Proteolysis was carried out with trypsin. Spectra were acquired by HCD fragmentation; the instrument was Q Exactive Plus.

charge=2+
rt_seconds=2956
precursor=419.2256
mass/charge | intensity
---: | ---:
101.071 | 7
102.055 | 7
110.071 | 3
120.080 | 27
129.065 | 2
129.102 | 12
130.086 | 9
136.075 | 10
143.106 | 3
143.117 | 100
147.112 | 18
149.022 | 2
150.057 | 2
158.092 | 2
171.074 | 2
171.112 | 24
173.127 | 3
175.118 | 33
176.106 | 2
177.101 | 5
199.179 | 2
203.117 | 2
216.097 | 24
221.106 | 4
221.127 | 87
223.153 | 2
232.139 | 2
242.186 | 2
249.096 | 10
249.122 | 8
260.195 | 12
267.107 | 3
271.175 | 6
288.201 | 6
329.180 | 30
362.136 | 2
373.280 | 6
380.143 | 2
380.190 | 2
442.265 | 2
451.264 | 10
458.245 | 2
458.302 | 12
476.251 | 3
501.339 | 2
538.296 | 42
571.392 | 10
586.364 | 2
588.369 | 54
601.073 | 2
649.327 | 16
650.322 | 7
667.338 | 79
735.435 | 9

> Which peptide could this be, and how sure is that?
GLESYIR
Certainty: secure, 98%

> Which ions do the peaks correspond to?
102.055 -> imm(E), 136.075 -> imm(Y), 143.117 -> a2, 158.092 -> y1-NH3, 171.112 -> b2, 175.118 -> y1, 271.175 -> y2-NH3, 288.201 -> y2, 362.136 -> internal-ESY-H2O, 380.143 -> internal-ESY, 451.264 -> y3, 538.296 -> y4, 649.327 -> y5-H2O, 667.338 -> y5

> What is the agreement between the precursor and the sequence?
Since the calculated m/z is 419.2269, the error works out to -3.1 ppm.

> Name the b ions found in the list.
b2.

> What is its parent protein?
Glycerol kinase (glpK, Q9KLJ9), residues 120 to 126.

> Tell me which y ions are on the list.
y1, y2, y3, y4 and y5.